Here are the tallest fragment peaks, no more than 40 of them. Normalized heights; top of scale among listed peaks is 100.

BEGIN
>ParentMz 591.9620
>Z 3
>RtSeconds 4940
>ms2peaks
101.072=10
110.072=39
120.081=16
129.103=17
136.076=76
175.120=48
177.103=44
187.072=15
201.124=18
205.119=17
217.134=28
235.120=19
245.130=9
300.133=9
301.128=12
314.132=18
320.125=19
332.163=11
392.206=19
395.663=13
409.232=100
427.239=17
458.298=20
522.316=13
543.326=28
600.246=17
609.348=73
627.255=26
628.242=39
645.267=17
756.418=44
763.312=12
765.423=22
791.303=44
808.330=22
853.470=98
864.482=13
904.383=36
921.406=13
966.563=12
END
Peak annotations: a_1+ 101.072; Imm-H 110.072; Imm-F 120.081; Imm-Y 136.076; y_1+ 175.120; internal-SL 201.124; y_3++ 205.119; internal-PF-CO 217.134; internal-PH 235.120; internal-PF 245.130; internal-YH 301.128; b_5-H2O++ 314.132; internal-PFS 332.163; y_3-NH3+ 392.206; b_6-H2O++ 395.663; y_3+ 409.232; y_7++ 427.239; y_4+ 522.316; y_5+ 609.348; b_5-H2O+ 627.255; b_5-NH3+ 628.242; b_5+ 645.267; y_6+ 756.418; b_6-NH3+ 791.303; b_6+ 808.330; y_7+ 853.470; b_7-NH3+ 904.383; b_7+ 921.406; y_8+ 966.563
Leading candidate: QDTYHYLPFSLPHR
Match probability: 99%
Modified residues: none
Chemical formula: C83H116N22O22
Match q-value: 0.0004
From protein: Clusterin (CLU, P10909)
Specificity: one end was not made by the enzyme

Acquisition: Taxon: Homo sapiens. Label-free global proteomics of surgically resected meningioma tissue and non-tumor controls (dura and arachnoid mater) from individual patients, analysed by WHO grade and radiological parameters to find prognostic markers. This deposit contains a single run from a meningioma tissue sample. Sample conditions: material: brain tumor tissue; clinical group: meningioma. Digest: trypsin. How were the spectra acquired? On Q Exactive, using HCD.